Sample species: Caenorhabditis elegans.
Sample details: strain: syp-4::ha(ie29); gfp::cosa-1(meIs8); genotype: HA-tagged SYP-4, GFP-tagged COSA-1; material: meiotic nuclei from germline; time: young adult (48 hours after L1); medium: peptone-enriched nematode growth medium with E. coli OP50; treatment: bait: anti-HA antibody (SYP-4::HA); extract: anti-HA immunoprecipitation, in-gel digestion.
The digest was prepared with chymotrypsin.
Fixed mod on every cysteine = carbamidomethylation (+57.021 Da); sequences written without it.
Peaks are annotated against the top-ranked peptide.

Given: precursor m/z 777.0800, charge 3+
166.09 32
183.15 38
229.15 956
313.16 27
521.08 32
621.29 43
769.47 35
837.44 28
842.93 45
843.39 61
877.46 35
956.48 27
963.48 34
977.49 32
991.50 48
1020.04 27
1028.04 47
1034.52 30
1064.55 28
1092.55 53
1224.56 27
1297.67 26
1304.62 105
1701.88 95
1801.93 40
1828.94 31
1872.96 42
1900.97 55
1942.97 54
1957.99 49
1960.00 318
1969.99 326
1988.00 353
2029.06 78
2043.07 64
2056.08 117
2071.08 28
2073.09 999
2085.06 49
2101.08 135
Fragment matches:
- 229.15: y2
- 877.46: b8
- 991.50: b9
- 1092.55: b10
- 1304.62: b12
- 1701.88: b15
- 1900.97: b17
- 1988.00: b18
- 2101.08: b19
- 842.93: b15-17^2
- 1969.99: b18-18
- 1064.55: a10
- 1872.96: a17
- 1960.00: a18
- 2073.09: a19
Top candidate: GLTRYTNANTPDRLQQASLPL (prob. 0.90)
Mods: none | Formula: C100H165N31O33 | Theoretical neutral mass: 2328.2186 Da | Mass error: -0.2 ppm | Explained intensity: 77% | Bond coverage: 8 of 20 | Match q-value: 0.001 | Observed mass: 2328.218 Da | Stretches of unproven order: G1-A8, P11-D12, R13-Q15, Q16-A17, P20-L21